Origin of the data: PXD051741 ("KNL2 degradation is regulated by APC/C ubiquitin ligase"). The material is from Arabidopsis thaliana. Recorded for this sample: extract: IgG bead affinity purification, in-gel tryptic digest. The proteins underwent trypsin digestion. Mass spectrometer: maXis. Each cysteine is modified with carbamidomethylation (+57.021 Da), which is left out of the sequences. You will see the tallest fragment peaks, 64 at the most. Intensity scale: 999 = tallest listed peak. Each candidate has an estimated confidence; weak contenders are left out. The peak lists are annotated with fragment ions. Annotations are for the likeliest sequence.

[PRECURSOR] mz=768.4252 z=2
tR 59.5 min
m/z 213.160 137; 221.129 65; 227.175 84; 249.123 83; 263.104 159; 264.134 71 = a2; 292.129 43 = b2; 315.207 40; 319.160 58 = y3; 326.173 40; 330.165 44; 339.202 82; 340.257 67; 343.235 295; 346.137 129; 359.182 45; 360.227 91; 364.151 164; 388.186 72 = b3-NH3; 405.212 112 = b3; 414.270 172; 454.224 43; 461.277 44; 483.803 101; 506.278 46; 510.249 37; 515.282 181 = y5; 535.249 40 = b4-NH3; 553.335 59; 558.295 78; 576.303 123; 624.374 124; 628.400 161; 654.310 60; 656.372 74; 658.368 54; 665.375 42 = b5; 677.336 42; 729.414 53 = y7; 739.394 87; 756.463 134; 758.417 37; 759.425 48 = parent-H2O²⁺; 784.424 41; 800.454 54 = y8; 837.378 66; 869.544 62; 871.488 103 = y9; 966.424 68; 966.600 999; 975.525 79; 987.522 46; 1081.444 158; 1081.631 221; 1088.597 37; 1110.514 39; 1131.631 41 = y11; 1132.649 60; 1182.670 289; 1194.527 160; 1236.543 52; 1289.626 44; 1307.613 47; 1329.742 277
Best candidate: QYIFIAATLPVN[Deamidated]GK
Confidence in the match: 65%
Other possibilities: none found
Observed mass: 1534.836 Da